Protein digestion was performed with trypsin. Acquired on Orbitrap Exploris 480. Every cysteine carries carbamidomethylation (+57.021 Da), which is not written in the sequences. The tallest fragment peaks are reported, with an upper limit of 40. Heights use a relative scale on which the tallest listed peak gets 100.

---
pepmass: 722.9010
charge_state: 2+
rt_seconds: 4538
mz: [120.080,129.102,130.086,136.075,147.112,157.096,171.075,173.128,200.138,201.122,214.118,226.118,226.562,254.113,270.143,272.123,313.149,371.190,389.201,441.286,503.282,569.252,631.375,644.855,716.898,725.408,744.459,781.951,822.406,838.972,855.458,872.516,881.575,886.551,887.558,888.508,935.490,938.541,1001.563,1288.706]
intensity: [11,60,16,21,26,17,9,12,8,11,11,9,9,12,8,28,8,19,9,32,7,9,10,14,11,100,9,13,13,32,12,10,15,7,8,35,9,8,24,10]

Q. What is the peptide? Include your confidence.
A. GVSSLEQLKENIK
Probability: 0.99

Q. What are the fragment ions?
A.
a(2): 129.10
y(1): 147.11
y(8): 1001.56
LEQ internal: 371.19
b(2): 157.10
y(1)-NH3: 130.09
y(11)^2: 644.86
y(7): 872.52
y(11): 1288.71
y(5): 631.38
b(3)-H2O: 226.12
y(6): 744.46
b(4)-H2O: 313.15
y(4): 503.28

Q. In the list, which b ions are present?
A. b2.

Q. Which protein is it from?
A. Oxidoreductase, aryl-alcohol dehydrogenase like protein (Ferpe_1012, H9UC78), residues 285 to 297.